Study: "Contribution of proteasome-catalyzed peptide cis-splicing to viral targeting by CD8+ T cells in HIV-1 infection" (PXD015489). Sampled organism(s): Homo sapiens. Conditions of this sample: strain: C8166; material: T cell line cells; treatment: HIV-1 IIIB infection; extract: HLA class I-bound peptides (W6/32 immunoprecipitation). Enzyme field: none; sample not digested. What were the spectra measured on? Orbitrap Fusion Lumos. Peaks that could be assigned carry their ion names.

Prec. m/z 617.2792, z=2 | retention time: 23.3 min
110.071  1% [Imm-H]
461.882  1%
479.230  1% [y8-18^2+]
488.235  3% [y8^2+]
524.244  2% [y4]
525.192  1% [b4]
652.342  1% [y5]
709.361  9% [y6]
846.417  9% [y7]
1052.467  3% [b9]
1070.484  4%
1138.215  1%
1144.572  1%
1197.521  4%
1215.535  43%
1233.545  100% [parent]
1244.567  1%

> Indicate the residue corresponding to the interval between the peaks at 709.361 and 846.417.
The residue mass of histidine (H) is 137.059, which matches the gap of 137.056.

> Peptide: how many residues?
10 residues.

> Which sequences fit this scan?
EEEHGKGREY (confident)

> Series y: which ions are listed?
y4, y5, y6, y7 and y8.

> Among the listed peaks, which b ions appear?
b4 and b9.